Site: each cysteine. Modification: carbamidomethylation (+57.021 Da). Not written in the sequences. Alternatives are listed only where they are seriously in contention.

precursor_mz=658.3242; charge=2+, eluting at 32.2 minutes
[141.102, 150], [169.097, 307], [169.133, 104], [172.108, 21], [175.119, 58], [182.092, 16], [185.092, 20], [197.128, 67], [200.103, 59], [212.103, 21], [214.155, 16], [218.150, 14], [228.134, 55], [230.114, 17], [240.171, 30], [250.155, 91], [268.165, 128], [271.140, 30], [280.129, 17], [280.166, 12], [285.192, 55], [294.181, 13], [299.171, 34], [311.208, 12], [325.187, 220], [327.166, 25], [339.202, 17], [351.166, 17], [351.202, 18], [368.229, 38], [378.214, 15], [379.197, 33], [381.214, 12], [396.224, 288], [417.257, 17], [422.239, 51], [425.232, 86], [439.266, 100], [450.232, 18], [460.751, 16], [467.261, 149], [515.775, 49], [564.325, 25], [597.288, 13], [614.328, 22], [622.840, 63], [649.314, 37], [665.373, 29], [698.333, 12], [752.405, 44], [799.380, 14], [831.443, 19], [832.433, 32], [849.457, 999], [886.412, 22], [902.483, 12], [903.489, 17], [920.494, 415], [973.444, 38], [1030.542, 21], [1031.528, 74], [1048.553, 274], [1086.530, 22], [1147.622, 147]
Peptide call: QTLSSTTSEYAK
P(correct): 90%
PTMs: none; Chemical formula: C55H90N14O23; Mass error: +2.7 ppm; Bonds covered: 8 of 11; Organism: Phaffia rhodozyma; Order taken from the database: Q1-T2, S8-E9, A11-K12
Ions assigned:
* 218.15 = y2
* 381.21 = y3
* 597.29 = y5
* 698.33 = y6
* 799.38 = y7
* 886.41 = y8
* 973.44 = y9
* 1086.53 = y10
* 230.11 = b2
* 212.10 = b2-H2O
* 325.19 = b3-H2O
* 649.31 = precursor-H2O 2+

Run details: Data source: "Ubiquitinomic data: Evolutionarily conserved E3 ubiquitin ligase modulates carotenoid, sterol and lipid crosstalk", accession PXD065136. Origin (species): Phaffia rhodozyma. Conditions of this sample: strain: CBS 6938; genotype: wild type; material: cells; time: 12 h culture; extract: K-ε-GG ubiquitin remnant peptide enrichment. Proteins were cut into peptides with trypsin. Peptides were fragmented with HCD and the spectra were recorded on Q Exactive HF-X.